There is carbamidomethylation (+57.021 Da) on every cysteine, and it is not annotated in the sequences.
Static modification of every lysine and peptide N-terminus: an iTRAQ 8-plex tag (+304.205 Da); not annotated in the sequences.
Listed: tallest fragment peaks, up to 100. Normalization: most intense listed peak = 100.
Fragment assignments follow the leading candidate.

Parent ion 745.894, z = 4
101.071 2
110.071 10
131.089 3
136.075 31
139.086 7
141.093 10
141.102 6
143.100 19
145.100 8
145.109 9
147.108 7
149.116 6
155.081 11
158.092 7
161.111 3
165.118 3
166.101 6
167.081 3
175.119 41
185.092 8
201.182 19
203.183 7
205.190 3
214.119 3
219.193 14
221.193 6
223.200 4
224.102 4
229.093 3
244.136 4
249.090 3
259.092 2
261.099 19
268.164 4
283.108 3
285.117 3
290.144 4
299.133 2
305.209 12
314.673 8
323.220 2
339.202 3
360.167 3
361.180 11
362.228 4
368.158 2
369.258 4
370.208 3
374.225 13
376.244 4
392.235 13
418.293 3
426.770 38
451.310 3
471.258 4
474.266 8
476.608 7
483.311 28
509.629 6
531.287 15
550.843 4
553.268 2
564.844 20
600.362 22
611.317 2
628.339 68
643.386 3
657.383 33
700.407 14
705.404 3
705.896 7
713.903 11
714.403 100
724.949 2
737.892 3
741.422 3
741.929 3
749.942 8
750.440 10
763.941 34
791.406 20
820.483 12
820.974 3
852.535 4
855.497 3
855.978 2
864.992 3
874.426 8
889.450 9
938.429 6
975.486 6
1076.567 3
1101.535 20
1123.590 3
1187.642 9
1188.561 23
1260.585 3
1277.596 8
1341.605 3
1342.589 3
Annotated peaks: 136.075 [Y immonium], 155.081 [internal PG], 158.092 [y1-17], 175.119 [y1], 214.119 [internal NV], 229.093 [internal NN], 249.090 [internal TM(ox)], 268.164 [internal PGI], 290.144 [y2], 305.209 [whole tag], 314.673 [y6^2+], 339.202 [internal PGIA], 361.180 [y3], 369.258 [b1^2+], 426.770 [b2^2+], 474.266 [y4], 483.311 [b3^2+], 531.287 [y5], 564.844 [b4^2+], 600.362 [b5^2+], 611.317 [y6-17], 628.339 [y6], 657.383 [b6^2+], 705.404 [b7-18^2+], 705.896 [b7-17^2+], 714.403 [b7^2+], 763.941 [b8^2+], 791.406 [y7], 820.483 [b9^2+], 852.535 [b2], 855.497 [b10-17^2+], 938.429 [y8], 975.486 [y9-64], 1277.596 [y13-64], 1341.605 [y13]
First choice: KDLYANNVLSGGTTM(ox)YPGIADR - firm
Molecular formula: C116[13C]14H210N34[15N]2O41S | Calculated mass: 2979.5585 Da | Cleavages seen: 17 of 21 | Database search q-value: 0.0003 | Stretches of unproven order: S10-T14

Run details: The proteins were cleaved with trypsin. MS/MS acquired on Q Exactive.